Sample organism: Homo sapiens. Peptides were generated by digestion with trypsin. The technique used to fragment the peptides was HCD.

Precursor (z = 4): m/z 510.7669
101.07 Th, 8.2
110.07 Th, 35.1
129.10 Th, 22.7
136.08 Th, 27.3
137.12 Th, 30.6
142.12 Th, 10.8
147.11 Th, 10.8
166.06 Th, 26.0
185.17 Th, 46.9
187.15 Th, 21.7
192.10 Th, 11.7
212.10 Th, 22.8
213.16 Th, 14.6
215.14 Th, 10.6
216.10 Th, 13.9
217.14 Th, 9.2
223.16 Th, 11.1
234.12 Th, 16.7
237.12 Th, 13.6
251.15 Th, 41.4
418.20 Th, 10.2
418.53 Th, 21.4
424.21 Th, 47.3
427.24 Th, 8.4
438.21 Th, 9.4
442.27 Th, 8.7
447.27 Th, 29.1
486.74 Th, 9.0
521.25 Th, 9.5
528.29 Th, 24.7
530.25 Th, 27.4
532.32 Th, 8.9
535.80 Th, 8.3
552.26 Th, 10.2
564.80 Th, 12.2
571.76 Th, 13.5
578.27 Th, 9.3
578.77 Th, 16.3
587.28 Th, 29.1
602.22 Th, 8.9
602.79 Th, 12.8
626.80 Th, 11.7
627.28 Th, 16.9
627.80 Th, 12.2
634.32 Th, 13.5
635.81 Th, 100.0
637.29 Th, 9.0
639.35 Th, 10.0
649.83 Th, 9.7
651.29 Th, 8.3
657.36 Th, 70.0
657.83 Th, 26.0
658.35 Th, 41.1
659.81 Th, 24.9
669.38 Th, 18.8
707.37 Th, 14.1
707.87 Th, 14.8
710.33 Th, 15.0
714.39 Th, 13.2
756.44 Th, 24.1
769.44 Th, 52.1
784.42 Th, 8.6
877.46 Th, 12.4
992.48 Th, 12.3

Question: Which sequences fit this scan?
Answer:
1) NTKLEAIPNSGMDHTQRK, probability 0.99

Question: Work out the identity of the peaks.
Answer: y1 147.11; y4 532.32; y5 669.38; y6 784.42; y8++ 486.74; y9++ 530.25; y10++ 587.28; y11++ 635.81; y11+++ 424.21; b2 216.10; b6 657.36; y1-H2O 129.10; y9-H2O++ 521.25; y10-H2O++ 578.27; y10-NH3++ 578.77; y11-H2O++ 626.80; b6-H2O 639.35; int KLEA 442.27; int PNSGMD 602.22; Q immonium 101.07; H immonium 110.07

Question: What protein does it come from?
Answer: Choline transporter-like protein 1 (SLC44A1, Q8WWI5), residues 73 to 90.

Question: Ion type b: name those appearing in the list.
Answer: b2 and b6.